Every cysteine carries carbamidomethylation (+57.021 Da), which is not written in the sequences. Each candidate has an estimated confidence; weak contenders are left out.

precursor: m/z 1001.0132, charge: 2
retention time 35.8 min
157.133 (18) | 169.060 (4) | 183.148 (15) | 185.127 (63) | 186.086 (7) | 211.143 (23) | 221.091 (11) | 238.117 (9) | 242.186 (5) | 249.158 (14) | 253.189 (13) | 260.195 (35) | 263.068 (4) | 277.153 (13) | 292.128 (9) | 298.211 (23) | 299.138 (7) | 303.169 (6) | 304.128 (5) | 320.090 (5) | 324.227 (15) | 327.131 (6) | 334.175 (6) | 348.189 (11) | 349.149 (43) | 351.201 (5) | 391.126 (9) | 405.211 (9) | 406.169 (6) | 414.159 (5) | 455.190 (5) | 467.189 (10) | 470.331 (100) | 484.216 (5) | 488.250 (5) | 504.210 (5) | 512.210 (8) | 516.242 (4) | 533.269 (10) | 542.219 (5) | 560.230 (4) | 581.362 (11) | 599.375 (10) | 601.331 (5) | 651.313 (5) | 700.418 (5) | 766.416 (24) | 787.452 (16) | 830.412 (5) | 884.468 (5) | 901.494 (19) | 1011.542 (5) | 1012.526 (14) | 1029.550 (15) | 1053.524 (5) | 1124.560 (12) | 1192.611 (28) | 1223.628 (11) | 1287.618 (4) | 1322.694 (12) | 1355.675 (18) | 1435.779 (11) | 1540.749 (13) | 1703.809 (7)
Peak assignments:
470.33	y4
185.13	b2
349.15	internal YGQ
260.20	y2
1192.61	y10
211.14	internal PI
298.21	b3
901.49	y8
157.13	a2
1355.68	y11
787.45	y7
324.23	internal PII
183.15	internal PI-CO
1029.55	y9
249.16	internal IY-CO
1012.53	y9-NH3
1540.75	y13
277.15	internal IY
221.09	internal YG
581.36	y5-H2O
348.19	internal AIY
599.38	y5
405.21	internal AIYG
292.13	internal QY
512.21	internal YGQY
299.14	internal YY-CO
1703.81	y14
186.09	internal GQ
327.13	internal YY
406.17	internal YQN
334.18	internal IYG
884.47	y8-NH3
242.19	y2-H2O
455.19	internal QYY
1011.54	y9-H2O
700.42	y6
Possible identities:
* IAIYGQYYQNSTEPIIK, 99%
Chemical formula: C93H141N21O28
Calculated monoisotopic mass: 2000.0255 Da
Precursor mass error: -6.8 ppm
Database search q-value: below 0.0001

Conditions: Material from Flavobacterium johnsoniae UW101 was analysed. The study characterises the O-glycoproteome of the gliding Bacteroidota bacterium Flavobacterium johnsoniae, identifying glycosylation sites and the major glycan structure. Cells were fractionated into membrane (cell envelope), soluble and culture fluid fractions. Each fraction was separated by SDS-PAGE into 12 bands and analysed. The sample: strain: UW101; material: soluble fraction; extract: SDS-PAGE gel bands, trypsin digest. The peptides come from proteins digested with trypsin. MS used: Orbitrap Fusion Lumos.